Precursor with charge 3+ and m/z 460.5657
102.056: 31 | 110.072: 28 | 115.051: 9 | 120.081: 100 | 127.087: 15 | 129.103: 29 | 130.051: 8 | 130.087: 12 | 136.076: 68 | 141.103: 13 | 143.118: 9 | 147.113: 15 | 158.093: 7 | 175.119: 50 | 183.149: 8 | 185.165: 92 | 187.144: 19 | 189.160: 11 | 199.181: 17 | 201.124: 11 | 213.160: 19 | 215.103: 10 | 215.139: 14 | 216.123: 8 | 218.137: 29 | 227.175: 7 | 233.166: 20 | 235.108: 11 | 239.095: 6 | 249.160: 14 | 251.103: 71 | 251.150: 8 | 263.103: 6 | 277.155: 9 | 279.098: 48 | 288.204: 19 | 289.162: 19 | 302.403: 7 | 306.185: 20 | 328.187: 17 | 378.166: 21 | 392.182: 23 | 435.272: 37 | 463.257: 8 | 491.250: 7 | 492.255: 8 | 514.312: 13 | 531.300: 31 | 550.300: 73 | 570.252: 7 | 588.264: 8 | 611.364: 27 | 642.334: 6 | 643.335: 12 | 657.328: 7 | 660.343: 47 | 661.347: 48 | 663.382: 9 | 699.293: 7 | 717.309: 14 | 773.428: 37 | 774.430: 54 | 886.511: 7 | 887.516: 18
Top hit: K(+114.04)SEEEIDFLR (almost certain)
Mods: a diglycine remnant of ubiquitin on K1
Elemental formula: C59H94N16O22
Precursor mass error: +1.7 ppm
Matched intensity: 27%
Cleavages seen: 6 of 9
Species: Homo sapiens
Order not shown by the fragments: K1-E4
Explained peaks: 102.06 imm(E), 120.08 imm(F), 158.09 y(1)-17, 175.12 y(1), 218.14 y(3)^2+, 288.20 y(2), 435.27 y(3), 550.30 y(4), 570.25 b(4)-18, 588.26 b(4), 663.38 y(5), 699.29 b(5)-18, 717.31 b(5)

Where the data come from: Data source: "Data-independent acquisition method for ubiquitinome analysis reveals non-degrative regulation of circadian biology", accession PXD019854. Sample origin: Homo sapiens. Sample conditions: strain: U2OS; material: cells; treatment: MG132 (proteasome inhibitor); dose: 10 µM; time: 4 h; medium: DMEM with 10% fetal bovine serum; extract: diGly (K-ε-GG) antibody enrichment; fraction: pool P1. Peptides were produced with trypsin as the protease. The fragmentation method was HCD, and the measurements were made on Q Exactive.